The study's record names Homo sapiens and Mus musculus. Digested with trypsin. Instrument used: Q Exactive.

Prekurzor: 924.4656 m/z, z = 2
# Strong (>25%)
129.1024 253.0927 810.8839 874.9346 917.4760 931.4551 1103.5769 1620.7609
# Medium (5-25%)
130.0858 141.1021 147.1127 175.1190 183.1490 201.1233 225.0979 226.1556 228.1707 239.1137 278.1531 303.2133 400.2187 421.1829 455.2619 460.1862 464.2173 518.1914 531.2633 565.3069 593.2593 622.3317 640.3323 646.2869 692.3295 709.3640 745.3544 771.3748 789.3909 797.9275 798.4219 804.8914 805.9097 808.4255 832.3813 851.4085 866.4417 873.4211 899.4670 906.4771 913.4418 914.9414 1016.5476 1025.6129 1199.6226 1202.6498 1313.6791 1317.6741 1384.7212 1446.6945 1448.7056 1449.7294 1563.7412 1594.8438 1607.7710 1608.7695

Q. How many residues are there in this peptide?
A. 17 residues.

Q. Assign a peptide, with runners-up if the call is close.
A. {"VKGDMDVSVPKVEGEMK": "99%"}

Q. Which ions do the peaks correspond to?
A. 129.1024 = y_1-H2O | 130.0858 = y_1-NH3 | 147.1127 = y_1 | 226.1556 = internal-PK | 228.1707 = b_2 | 278.1531 = y_2 | 400.2187 = b_4 | 464.2173 = y_4 | 531.2633 = b_5 | 593.2593 = y_5 | 640.3323 = internal-PKVEGE | 646.2869 = b_6 | 692.3295 = y_6 | 745.3544 = b_7 | 810.8839 = y_15²⁺ | 832.3813 = b_8 | 851.4085 = b_16²⁺ | 874.9346 = y_16²⁺ | 899.4670 = y_8-H2O | 913.4418 = b_9-H2O | 917.4760 = y_8 | 931.4551 = b_9 | 1016.5476 = y_9 | 1103.5769 = y_10 | 1202.6498 = y_11 | 1317.6741 = y_12 | 1384.7212 = b_13 | 1448.7056 = y_13 | 1563.7412 = y_14 | 1620.7609 = y_15

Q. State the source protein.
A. Neuroblast differentiation-associated protein AHNAK (AHNAK, Q09666, Homo sapiens), residues 1667 to 1683.

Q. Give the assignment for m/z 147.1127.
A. Ion: y_1. m/z: 147.1127. Corresponds to the last residue (K), charge 1+.

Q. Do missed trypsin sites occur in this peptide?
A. 2, C-terminal to K2 and K11.

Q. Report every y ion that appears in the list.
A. y1, y2, y4, y5, y6, y8, y9, y10, y11, y12, y13, y14, y15 and y16.